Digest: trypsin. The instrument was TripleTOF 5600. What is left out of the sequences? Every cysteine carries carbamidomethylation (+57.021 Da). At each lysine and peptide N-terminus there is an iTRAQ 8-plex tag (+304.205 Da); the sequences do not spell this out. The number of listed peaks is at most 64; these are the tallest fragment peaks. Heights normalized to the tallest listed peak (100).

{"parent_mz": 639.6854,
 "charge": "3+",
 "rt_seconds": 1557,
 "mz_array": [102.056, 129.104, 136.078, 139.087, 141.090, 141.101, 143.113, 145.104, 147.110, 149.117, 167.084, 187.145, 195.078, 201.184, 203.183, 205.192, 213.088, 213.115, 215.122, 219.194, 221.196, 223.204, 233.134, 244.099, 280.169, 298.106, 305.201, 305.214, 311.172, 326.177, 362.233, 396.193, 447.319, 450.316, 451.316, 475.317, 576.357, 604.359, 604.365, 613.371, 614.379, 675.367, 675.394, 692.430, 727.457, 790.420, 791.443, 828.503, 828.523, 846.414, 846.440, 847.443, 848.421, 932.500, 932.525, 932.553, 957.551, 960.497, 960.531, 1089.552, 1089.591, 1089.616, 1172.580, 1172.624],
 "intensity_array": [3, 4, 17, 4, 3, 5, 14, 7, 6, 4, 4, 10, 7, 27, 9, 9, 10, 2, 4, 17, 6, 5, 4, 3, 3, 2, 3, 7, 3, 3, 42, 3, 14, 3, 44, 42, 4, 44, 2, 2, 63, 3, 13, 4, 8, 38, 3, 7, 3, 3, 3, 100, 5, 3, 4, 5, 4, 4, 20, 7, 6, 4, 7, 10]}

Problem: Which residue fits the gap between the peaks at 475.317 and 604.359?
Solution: The residue mass of glutamate (E) is 129.043, which matches the gap of 129.042.

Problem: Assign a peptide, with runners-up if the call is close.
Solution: GIEADGIETLYK
Reliability: firm
Runners-up: none

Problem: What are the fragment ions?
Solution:
- 847.44: b6
- 614.38: y2
- 604.36: b3
- 451.32: y1
- 475.32: b2
- 362.23: b1
- 790.42: b5
- 960.53: b7
- 136.08: Y immonium
- 447.32: a2
- 675.39: b4
- 727.46: y3
- 305.21: whole tag
- 576.36: a3
- 957.55: y5
- 102.06: E immonium

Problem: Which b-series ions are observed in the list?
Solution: b1, b2, b3, b4, b5, b6 and b7.

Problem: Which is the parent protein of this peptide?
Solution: Large ribosomal subunit protein uL18 C-terminal eukaryotes domain-containing protein (Ahy_B02g057460, A0A445ACF8), residues 229 to 240.